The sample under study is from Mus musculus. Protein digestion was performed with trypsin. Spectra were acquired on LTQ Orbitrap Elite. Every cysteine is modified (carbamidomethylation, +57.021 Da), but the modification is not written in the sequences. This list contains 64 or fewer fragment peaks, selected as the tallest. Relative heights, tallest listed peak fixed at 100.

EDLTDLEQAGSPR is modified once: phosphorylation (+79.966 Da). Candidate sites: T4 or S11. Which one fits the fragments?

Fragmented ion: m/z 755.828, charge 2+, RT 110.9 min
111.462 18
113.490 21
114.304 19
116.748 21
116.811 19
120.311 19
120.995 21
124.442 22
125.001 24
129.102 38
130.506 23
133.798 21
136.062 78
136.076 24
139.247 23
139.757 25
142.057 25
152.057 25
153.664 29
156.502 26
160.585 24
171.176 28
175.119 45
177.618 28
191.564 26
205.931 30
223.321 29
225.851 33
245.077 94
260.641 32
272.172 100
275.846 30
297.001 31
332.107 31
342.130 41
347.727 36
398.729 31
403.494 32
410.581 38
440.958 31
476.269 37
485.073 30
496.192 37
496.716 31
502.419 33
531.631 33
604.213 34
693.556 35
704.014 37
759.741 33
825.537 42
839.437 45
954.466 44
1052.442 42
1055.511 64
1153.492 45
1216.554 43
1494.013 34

Position of the modification: S11. Written out: EDLTDLEQAGS[Phospho]PR. y(4) at 496.192 and y(9) at 1052.442 can be matched with the modification on S11, but not with it on T4.

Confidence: 99%
Interpreted peaks: 175.119 [y(1)] | 245.077 [b(2)] | 272.172 [y(2)] | 496.192 [y(4)] | 839.437 [y(8)-H3PO4] | 954.466 [y(9)-H3PO4] | 1052.442 [y(9)] | 1055.511 [y(10)-H3PO4] | 1153.492 [y(10)]